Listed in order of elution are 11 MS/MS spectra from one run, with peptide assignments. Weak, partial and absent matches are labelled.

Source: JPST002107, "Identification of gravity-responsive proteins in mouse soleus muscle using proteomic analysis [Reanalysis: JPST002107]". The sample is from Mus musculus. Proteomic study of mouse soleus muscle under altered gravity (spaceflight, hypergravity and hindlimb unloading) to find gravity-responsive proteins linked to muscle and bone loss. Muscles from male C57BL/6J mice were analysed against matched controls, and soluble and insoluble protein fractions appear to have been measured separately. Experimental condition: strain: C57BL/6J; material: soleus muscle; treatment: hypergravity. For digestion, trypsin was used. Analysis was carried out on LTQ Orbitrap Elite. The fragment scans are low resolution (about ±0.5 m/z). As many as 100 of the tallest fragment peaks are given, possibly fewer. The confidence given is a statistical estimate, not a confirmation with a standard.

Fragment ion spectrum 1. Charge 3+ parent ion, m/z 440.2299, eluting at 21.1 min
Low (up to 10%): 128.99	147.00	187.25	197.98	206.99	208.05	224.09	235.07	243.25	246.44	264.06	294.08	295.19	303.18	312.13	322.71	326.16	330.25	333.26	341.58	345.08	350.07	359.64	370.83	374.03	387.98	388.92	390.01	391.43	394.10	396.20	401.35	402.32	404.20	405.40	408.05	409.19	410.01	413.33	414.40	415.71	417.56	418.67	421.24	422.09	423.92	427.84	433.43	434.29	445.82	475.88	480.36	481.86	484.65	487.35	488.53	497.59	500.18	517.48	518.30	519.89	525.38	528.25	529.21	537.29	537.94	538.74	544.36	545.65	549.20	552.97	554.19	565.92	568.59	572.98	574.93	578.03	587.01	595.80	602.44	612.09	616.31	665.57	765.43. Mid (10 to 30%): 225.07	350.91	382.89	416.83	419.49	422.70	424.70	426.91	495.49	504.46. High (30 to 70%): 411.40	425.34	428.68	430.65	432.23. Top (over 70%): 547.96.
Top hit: no confident match

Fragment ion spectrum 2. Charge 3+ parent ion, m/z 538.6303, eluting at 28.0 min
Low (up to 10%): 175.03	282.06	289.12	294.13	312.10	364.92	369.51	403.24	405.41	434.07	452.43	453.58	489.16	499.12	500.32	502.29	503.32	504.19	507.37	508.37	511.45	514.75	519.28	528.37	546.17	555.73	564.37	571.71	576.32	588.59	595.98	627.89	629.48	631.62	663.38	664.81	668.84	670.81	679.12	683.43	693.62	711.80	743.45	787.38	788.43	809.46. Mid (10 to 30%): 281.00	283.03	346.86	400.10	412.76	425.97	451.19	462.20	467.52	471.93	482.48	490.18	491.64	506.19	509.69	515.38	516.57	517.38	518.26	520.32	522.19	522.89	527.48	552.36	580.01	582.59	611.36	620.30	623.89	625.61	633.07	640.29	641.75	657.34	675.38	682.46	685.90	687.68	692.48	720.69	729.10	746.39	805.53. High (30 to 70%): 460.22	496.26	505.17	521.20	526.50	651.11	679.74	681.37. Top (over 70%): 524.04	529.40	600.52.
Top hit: AGK(cam)HLQLKETFER 35%; else (cam)-AGKHLQLKETFER 20%; else AGKH(cam)LQLKETFER 10%
Interpreted peaks (top candidate): 175.03 is y1 | 346.86 is b6 2+ | 403.24 is b7 2+ | 405.41 is y6 2+ | 451.19 is y3 or b4 | 467.52 is b8 2+ | 496.26 is y11 3+ | 552.36 is y4 | 564.37 is b5 | 582.59 is y9 2+ or b10 2+ | 651.11 is y10 2+ | 681.37 is y5 | 682.46 is y5 iso1 | 692.48 is b6 | 693.62 is b6 iso1 | 743.45 is y11 2+ | 805.53 is b7 | 809.46 is y6

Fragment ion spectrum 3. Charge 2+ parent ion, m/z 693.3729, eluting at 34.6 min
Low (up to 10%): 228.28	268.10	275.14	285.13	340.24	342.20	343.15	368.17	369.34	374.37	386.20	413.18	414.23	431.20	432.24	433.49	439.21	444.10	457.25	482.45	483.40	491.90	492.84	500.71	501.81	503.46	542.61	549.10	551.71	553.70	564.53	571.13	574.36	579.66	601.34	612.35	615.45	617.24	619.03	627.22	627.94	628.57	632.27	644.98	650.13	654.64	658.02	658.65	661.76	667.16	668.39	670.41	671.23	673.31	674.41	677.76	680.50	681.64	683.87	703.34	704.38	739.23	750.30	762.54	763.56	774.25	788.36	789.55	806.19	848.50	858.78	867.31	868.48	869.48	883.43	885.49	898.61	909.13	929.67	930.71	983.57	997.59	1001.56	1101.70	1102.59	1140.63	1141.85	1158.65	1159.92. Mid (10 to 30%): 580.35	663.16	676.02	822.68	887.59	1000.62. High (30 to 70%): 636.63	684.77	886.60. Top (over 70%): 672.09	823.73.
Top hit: (carb)-ALGTNPTNAEVKK 80%
Interpreted peaks: 228.28 is b2 | 275.14 is y2 | 285.13 is b3 | 368.17 is b4-H2O | 369.34 is b4-H2O iso1 | 374.37 is y3 | 386.20 is b4 | 503.46 is y4 | 551.71 is y10 2+ | 574.36 is y5 | 580.35 is b6-NH3 | 636.63 is y12 2+ | 680.50 is b7-H2O | 684.77 is p-H2O 2+ | 789.55 is y7 | 869.48 is y8-NH3 | 886.60 is y8 | 887.59 is y8 iso1 | 1000.62 is y9 | 1001.56 is y9 iso1 | 1101.70 is y10 | 1102.59 is y10 iso1 | 1158.65 is y11

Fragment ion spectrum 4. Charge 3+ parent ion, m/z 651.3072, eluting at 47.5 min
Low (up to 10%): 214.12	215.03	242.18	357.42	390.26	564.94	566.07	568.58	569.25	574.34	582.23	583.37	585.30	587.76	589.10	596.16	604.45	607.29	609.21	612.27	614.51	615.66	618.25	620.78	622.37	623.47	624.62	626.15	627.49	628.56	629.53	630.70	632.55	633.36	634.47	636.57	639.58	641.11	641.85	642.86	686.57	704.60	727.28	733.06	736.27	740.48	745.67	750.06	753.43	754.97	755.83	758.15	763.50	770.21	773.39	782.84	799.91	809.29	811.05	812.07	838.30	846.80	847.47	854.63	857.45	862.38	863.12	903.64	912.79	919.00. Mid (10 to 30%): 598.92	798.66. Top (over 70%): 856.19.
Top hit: (cam)-ALDSTTVAAHESEIYC(cam)K 80%
Interpreted peaks: 214.12 is a2 | 242.18 is b2 | 704.60 is y12 2+ | 754.97 is y13 2+ | 798.66 is y14 2+ | 856.19 is y15 2+ | 912.79 is y16 2+

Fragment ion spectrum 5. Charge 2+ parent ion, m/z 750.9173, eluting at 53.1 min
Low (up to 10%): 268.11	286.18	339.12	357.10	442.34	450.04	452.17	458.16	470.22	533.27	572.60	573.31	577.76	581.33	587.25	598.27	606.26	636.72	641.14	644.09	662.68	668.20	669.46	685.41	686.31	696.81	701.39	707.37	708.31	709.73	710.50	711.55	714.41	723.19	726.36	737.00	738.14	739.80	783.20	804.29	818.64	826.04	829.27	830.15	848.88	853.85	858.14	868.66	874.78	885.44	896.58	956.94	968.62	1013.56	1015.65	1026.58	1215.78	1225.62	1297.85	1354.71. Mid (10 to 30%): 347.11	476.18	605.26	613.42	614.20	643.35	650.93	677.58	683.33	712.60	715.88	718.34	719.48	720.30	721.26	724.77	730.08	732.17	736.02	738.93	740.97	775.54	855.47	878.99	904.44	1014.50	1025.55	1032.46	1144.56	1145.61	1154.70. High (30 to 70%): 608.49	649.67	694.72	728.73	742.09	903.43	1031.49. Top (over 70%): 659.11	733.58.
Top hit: LATALQK(cam)LEEAEK 70%
Interpreted peaks: 268.11 is b3-H2O | 286.18 is b3 | 339.12 is b4-H2O | 347.11 is y3 | 357.10 is b4 | 442.34 is a5 | 458.16 is y4-H2O | 470.22 is b5 | 476.18 is y4 | 581.33 is b6-NH3 | 587.25 is y5-H2O | 598.27 is b6 | 605.26 is y5 | 606.26 is y5 iso1 | 608.49 is y10 2+ | 613.42 is b11 2+ | 659.11 is y11 2+ | 694.72 is y12 2+ | 718.34 is y6 | 742.09 is p-H2O 2+ | 885.44 is y7-H2O | 896.58 is b8 | 903.43 is y7 | 904.44 is y7 iso1 | 1013.56 is y8-H2O | 1014.50 is y8-NH3 | 1015.65 is y8-NH3 iso1 | 1025.55 is b9 | 1026.58 is b9 iso1 | 1031.49 is y8 | 1032.46 is y8 iso1 | 1144.56 is y9 | 1145.61 is y9 iso1 | 1154.70 is b10 | 1225.62 is b11 | 1354.71 is b12

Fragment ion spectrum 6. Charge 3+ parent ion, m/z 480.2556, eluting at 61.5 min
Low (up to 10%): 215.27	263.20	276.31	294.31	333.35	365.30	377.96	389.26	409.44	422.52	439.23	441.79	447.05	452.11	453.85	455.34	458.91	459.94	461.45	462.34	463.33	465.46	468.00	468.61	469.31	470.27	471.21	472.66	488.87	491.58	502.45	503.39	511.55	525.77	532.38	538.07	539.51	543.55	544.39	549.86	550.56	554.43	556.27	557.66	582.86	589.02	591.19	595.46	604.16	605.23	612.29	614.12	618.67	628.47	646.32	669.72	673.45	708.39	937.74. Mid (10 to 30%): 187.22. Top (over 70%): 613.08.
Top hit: TINEVETQILTR, carrying a sodium ion in place of a proton (+21.982 Da) at an undetermined site 90%
Interpreted peaks: 187.22 is a2 | 215.27 is b2 | 389.26 is y3 | 441.79 is y7 2+ | 469.31 is b8 2+ | 491.58 is y8 2+ | 502.45 is y4 | 503.39 is y4 iso1 | 525.77 is b9 2+ | 613.08 is y10 2+ | 669.72 is y11 2+

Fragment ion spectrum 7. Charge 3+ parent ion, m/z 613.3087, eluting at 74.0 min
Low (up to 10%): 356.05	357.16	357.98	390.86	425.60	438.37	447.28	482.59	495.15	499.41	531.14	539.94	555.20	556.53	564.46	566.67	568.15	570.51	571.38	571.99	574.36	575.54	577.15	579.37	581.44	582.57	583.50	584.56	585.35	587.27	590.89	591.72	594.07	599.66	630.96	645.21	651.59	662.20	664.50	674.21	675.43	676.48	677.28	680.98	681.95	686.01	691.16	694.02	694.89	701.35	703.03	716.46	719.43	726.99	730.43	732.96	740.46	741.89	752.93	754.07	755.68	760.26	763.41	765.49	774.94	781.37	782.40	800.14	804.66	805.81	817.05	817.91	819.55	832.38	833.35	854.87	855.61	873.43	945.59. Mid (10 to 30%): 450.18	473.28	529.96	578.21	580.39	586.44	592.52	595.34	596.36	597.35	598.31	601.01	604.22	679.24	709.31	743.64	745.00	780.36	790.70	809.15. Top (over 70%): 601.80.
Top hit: unidentified

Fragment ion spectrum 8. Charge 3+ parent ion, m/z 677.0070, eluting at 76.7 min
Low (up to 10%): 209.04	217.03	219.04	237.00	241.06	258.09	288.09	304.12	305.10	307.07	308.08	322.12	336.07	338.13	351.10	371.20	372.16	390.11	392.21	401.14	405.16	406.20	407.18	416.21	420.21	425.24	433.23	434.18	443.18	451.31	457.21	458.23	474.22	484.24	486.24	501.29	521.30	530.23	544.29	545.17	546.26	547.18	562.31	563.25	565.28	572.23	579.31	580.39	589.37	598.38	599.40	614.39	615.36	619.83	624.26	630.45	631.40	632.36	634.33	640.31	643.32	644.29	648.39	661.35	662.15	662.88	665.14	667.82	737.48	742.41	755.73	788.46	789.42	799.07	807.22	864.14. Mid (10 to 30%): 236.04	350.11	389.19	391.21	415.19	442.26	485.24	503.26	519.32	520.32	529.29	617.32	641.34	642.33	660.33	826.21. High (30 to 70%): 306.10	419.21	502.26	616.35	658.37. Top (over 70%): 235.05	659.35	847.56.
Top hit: no peptide assigned

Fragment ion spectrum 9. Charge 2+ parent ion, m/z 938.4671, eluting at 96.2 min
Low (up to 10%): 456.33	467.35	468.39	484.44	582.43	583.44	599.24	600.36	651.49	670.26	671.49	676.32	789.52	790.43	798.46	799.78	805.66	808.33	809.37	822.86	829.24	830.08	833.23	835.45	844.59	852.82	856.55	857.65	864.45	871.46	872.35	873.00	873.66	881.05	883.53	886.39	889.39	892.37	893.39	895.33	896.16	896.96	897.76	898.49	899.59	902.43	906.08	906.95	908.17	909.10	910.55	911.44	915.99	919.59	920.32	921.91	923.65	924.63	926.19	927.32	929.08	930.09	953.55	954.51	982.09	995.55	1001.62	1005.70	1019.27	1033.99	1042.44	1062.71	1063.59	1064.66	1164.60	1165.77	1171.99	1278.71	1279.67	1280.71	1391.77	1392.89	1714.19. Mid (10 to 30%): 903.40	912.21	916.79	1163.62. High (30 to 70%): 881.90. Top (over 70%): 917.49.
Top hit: (carb)-APSWIDTGLSEMRLEK 40%
Interpreted peaks: 582.43 is y10 2+ | 676.32 is y5 | 833.23 is y14 2+ | 881.90 is y15 2+ | 892.37 is y7 | 893.39 is y7 iso1 | 1163.62 is y10 | 1164.60 is y10 iso1 | 1278.71 is y11 | 1279.67 is y11 iso1 | 1391.77 is y12 | 1392.89 is y12 iso1

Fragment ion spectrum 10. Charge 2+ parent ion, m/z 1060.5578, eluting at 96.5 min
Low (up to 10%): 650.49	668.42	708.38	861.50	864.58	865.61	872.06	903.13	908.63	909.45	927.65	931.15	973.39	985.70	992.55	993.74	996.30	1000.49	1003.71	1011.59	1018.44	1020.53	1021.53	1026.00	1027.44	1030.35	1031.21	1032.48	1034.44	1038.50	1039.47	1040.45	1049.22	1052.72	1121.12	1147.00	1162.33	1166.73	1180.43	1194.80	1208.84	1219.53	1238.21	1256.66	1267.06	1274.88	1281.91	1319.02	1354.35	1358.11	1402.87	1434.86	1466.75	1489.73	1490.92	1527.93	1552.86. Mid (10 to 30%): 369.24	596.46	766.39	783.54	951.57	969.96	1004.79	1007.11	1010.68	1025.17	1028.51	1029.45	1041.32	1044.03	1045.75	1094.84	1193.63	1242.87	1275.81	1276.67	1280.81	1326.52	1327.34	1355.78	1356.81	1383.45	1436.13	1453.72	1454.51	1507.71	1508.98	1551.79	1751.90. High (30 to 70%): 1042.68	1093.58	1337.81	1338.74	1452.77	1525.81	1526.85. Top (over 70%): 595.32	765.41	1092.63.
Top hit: GLLDGLVN(deam)GSTPMVGIPEPPR 99%
Interpreted peaks: 369.24 is y3 | 595.32 is y5 | 596.46 is y5 iso1 | 650.49 is b7-H2O | 668.42 is b7 | 708.38 is y6 | 765.41 is y7 | 783.54 is b8 | 861.50 is y17 2+ | 864.58 is y8 | 1000.49 is a11 | 1028.51 is b11 | 1092.63 is y10 | 1093.58 is y10 iso1 | 1193.63 is y11 | 1194.80 is y11 iso1 | 1256.66 is b13 | 1280.81 is y12 | 1281.91 is y12 iso1 | 1337.81 is y13 | 1338.74 is y13 iso1 | 1355.78 is b14 | 1356.81 is b14 iso1 | 1452.77 is y14 | 1453.72 is y14 iso1 | 1507.71 is b16-H2O | 1525.81 is b16 | 1526.85 is b16 iso1 | 1551.79 is y15 | 1552.86 is y15 iso1 | 1751.90 is b18

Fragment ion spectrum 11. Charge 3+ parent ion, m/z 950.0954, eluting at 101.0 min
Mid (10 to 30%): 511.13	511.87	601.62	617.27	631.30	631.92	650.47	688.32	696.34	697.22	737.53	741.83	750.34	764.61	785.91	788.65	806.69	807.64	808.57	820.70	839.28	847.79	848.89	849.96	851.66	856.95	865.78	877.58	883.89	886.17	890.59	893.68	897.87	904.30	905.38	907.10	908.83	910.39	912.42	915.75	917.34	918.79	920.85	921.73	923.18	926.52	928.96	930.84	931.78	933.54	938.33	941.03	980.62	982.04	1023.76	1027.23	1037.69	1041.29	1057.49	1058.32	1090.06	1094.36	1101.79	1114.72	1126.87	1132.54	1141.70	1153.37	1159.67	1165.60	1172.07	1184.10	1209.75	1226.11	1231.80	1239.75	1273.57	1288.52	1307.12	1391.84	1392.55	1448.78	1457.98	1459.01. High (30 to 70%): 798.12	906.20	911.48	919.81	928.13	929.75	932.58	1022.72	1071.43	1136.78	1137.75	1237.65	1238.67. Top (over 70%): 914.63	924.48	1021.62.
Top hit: not identified